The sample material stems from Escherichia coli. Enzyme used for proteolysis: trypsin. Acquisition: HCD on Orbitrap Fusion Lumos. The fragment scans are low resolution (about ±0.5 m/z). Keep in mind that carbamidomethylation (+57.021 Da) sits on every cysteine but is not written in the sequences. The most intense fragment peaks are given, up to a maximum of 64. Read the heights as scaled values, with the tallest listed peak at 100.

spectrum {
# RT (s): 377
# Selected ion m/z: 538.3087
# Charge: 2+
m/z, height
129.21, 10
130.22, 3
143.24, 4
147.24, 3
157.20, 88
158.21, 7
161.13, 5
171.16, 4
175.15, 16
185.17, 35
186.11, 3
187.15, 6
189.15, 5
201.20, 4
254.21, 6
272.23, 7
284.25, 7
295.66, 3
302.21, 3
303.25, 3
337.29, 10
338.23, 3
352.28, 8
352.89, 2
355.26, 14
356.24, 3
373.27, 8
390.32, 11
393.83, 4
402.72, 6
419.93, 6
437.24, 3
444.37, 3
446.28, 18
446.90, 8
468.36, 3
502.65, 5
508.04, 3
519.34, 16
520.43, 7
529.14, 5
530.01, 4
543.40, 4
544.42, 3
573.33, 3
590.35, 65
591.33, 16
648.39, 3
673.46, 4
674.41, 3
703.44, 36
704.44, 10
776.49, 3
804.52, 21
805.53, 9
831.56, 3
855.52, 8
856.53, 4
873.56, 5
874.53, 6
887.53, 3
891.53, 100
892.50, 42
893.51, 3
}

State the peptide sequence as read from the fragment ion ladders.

A neutral mass of 1074.603 Da follows from the precursor at m/z 538.3087 with charge 2+.

y series read C-terminus first; origin at water plus a proton (19.018):
y1 175.15: +156.13 = R
y2 303.25: +128.10 = K/Q
y3 390.32: +87.07 = S
y4 519.34: +129.02 = E
y5 590.35: +71.01 = A
y6 703.44: +113.09 = L/I
y7 804.52: +101.08 = T
y8 891.53: +87.01 = S
Step from the final y ion to the whole peptide (MH+): 184.08 = a gap that fits A + L/I, or P + S (order open)

b series, read from the N-terminus, starting from a proton (1.007):
b2 185.17: +184.16 = a gap that fits A + L/I, or P + S (order open)
b3 272.23: +87.06 = S

Partial sequence: [gap 184.16]STLAES(K/Q)R. Read L as L or I.

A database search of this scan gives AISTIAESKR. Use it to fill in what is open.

184.16 Da is AI, whose residues add up to 184.121.
Calculated mass 1074.603 Da; observed 1074.603 Da.

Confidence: secure
Annotated peaks: 157.20: a2 | 175.15: y1 | 185.17: b2 | 254.21: b3-H2O | 272.23: b3 | 303.25: y2 | 352.28: y6^2+ | 355.26: b4-H2O | 390.32: y3 | 446.28: y8^2+ | 468.36: b5-H2O | 519.34: y4 | 520.43: y4 M+1 | 573.33: y5-NH3 | 590.35: y5 | 591.33: y5 M+1 | 703.44: y6 | 704.44: y6 M+1 | 804.52: y7 | 805.53: y7 M+1 | 874.53: y8-NH3 | 891.53: y8 | 892.50: y8 M+1